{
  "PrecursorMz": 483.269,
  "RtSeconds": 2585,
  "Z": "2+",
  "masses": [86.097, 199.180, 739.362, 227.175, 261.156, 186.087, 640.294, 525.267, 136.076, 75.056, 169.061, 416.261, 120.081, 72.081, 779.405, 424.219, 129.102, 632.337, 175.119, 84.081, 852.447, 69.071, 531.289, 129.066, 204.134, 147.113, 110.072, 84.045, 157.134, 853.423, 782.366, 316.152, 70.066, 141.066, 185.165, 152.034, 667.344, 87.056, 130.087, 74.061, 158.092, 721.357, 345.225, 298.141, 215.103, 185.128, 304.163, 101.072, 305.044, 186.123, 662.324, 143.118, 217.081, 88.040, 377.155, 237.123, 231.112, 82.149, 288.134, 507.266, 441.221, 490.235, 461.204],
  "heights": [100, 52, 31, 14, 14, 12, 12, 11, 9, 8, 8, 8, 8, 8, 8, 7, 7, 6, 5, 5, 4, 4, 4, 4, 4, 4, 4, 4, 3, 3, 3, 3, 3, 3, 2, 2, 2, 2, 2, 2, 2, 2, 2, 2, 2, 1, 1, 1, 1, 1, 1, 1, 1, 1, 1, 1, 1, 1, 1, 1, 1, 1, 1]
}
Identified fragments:
V immonium 72.081
T immonium 74.061
K-17 immonium 84.081
L/I immonium 86.097
D immonium 88.040
y1-18 129.102
y1-17 130.087
Y immonium 136.076
y1 147.113
y2-18 186.123
a2 199.180
y2 204.134
VD internal 215.103
DT internal 217.081
b2 227.175
y3 261.156
VDT-18 internal 298.141
VDT internal 316.152
y4 424.219
y5 525.267
y6 640.294
y7-18 721.357
y7 739.362
y8 852.447
ID: IIVDTYGGK
Est. probability: 0.99
Close rivals: none found
Modifications: none; Elemental formula: C44H72N10O14; Calculated mass: 964.5229 Da; Cleavages seen: 8 of 8; Taxon: Segatella baroniae; Stretches of unproven order: none
Likely also present: GQFTDAGLR, 2+, precursor 482.75. Ions: y1 175.119, b2 186.087, y3 345.225, y4 416.261, y5 531.289, y6 632.337, y7 779.405

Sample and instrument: Species sampled: Segatella baroniae B14. Sample conditions: strain: B14; material: cells; medium: M2-B. The proteins had been digested by trypsin. MS/MS on Q Exactive HF, fragmentation by HCD.